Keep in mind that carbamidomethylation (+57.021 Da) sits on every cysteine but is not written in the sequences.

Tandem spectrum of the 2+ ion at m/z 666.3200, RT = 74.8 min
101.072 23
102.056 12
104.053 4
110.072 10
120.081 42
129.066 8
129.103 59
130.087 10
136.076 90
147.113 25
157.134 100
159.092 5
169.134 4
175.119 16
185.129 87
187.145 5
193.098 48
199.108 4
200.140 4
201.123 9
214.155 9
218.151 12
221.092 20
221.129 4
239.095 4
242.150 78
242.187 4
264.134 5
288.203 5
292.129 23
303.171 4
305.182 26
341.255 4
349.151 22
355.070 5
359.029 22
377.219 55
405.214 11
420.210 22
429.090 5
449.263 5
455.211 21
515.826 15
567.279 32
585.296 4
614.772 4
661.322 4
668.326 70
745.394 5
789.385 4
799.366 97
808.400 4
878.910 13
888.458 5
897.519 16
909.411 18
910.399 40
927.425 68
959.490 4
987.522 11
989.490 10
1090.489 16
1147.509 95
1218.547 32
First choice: LAGYQMTFDSAK (confident, 99%)
Calculated monoisotopic mass: 1330.6227 Da; Backbone bonds with an ion: 11 of 11; Protein's organism: Homo sapiens; Observed mass: 1330.625 Da; Residues whose order the peaks leave open: none
Matched peaks:
Imm-Q	101.072
Imm-M	104.053
Imm-F	120.081
int(AG)	129.066
y1-H2O	129.103
y1-NH3	130.087
Imm-Y	136.076
y1	147.113
a2	157.134
b2	185.129
int(GY-CO)	193.098
y2-H2O	200.140
y2-NH3	201.123
a3	214.155
y2	218.151
int(GY)	221.092
b3	242.150
int(YQ-CO)	264.134
int(YQ)	292.129
y3	305.182
int(GYQ)	349.151
a4	377.219
b4	405.214
y4	420.210
y8-H2O²⁺	455.211
y5	567.279
y6	668.326
y7	799.366
y8-H2O	909.411
y8-NH3	910.399
y8	927.425
y9	1090.489
y10	1147.509
y11	1218.547

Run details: Biological source: Homo sapiens. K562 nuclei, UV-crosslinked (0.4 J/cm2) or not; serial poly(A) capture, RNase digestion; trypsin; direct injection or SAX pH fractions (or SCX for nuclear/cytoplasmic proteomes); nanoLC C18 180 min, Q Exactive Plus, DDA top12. Fragmentation type: HCD.